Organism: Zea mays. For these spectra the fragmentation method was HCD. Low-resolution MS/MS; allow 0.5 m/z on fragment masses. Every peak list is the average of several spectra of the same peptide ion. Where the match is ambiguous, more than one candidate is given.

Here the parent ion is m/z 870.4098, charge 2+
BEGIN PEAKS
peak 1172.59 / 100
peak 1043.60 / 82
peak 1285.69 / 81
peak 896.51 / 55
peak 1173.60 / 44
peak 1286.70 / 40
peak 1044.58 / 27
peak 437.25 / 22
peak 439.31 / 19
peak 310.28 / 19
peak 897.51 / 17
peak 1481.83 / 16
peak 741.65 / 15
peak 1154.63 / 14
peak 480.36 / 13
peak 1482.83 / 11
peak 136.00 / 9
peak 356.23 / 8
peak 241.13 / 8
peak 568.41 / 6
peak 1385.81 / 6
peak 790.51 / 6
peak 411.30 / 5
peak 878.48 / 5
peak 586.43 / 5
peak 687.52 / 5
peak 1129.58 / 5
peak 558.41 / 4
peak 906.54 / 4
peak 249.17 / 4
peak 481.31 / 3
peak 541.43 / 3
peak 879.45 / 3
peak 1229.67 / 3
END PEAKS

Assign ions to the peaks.
480.36  y4
896.51  y8
1043.60  y9
1172.59  y10
1285.69  y11
1481.83  y13
741.65  y13++
356.23  b3
568.41  b5
878.48  y8-H2O
1154.63  y10-H2O
241.13  b2-H2O
437.25  b4-H2O
481.31  y4 13C
897.51  y8 13C
1044.58  y9 13C
1173.60  y10 13C
1286.70  y11 13C
1482.83  y13 13C

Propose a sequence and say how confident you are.
EEPVIEFTGEETFGR, 0.99

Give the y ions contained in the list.
y4, y8, y9, y10, y11 and y13.

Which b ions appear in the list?
b3 and b5.